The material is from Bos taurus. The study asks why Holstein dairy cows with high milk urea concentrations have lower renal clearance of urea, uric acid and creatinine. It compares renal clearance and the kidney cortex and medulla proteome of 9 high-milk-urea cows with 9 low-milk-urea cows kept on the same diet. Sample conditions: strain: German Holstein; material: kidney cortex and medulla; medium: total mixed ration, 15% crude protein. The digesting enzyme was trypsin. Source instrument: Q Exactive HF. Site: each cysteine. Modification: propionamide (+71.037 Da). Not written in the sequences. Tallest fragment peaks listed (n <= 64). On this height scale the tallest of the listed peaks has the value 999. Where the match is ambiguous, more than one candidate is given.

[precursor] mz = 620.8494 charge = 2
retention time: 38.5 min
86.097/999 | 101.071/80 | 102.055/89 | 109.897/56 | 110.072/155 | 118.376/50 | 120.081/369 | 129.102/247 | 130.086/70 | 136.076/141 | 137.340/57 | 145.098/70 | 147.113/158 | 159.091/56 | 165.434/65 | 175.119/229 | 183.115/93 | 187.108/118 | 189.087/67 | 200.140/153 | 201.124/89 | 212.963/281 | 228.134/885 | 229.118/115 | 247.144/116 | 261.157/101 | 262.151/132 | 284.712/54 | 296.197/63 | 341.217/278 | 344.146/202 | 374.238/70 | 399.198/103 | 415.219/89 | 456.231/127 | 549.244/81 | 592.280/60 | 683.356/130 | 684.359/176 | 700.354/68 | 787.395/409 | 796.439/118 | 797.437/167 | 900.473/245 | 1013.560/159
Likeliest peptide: LNIISTSLHDK (confidence 99%)
PTMs: none
Elemental formula: C54H93N15O18
Error: +1.6 ppm
Matched intensity: 53%
Source protein: Endoglin (ENG, Q1RMV1)
Protein positions: 564-574
Species: Bos taurus
Precursor neutral mass: 1239.684 Da
Residues whose order the peaks leave open: L1-N2, T6-L8, H9-D10
Fragment assignments: immonium L/I = 86.097, immonium H = 110.072, y1-H2O = 129.102, y1-NH3 = 130.086, y1 = 147.113, internal-ST = 189.087, a2 = 200.140, internal-IS = 201.124, b2 = 228.134, b3 = 341.217, y3 = 399.198, y6 = 700.354, y7 = 787.395, y8 = 900.473, y9 = 1013.560
Probable co-eluting peptide: IDDVINISGHR (2+, m/z 619.83): y1 = 175.119, b2 = 229.118, b3 = 344.146, y4 = 456.231, y6 = 683.356, y7 = 796.439